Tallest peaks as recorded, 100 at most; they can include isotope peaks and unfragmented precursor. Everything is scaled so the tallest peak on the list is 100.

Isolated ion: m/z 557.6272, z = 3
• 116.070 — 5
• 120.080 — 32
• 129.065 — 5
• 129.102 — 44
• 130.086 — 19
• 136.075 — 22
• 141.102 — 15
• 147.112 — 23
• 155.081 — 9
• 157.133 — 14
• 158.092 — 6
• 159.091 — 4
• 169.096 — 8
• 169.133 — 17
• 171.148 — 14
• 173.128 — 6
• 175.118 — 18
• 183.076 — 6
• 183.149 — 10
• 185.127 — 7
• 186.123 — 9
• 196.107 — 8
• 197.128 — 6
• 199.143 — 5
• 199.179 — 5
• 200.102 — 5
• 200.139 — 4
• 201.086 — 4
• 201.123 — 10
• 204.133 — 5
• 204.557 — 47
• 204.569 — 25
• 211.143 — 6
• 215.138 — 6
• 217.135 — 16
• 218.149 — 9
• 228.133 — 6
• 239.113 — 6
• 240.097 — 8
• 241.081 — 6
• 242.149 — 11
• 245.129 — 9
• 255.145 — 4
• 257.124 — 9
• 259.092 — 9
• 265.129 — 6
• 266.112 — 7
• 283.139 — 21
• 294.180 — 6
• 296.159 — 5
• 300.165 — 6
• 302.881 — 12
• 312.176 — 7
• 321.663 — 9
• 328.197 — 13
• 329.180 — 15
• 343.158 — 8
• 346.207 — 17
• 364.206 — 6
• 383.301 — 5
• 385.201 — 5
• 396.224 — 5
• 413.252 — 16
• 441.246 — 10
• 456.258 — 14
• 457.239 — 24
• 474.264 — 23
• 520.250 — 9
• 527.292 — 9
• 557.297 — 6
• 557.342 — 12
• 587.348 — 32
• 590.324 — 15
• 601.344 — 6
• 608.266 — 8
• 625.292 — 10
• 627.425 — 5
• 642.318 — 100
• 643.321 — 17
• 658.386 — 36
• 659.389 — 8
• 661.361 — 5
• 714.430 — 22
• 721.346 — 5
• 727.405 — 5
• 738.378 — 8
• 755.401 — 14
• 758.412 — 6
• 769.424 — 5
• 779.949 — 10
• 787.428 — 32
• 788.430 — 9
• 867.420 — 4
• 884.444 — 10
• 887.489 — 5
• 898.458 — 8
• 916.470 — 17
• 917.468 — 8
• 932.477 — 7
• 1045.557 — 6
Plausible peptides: {"NK[Carbamidomethyl]LNDLEEALQQAK": 0.75}
Neutral mass: 1669.860 Da
Marked peaks:
- 642.318: b5
- 129.102: y1-H2O
- 658.386: y6
- 587.348: y5
- 787.428: y7
- 457.239: y4-NH3
- 147.112: y1
- 474.264: y4
- 283.139: b2-NH3
- 130.086: y1-NH3
- 346.207: y3
- 643.321: b5 iso1
- 916.470: y8
- 413.252: b3
- 329.180: y3-NH3
- 456.258: y4-H2O
- 755.401: b6
- 157.133: internal AL-CO
- 328.197: y3-H2O
- 242.149: internal LQ
- 625.292: b5-NH3
- 201.123: y2-NH3
- 441.246: internal ALQQ
- 884.444: b7
- 257.124: internal QQ
- 218.149: y2
- 259.092: internal EE
- 788.430: y7 iso1
- 321.663: b5++
- 527.292: b4
- 917.468: y8 iso1
- 898.458: y8-H2O
- 343.158: internal LND
- 738.378: b6-NH3
- 659.389: y6 iso1
- 185.127: internal AL
- 300.165: b2
- 241.081: internal EE-H2O
- 183.076: internal EA-H2O
- 228.133: internal LN
- 294.180: y5++
- 769.424: y7-H2O
- 200.102: internal QA
- 396.224: b3-NH3
- 727.405: a6
- 255.145: b4-H2O++
- 867.420: b7-NH3
- 201.086: internal EA
- 200.139: y2-H2O

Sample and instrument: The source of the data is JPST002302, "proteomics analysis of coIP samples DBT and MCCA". The sample was obtained from Mus musculus. Sample conditions: treatment: anti-DBT antibody pull-down. Cleaved with trypsin. Fragmentation: HCD; instrument: Q Exactive.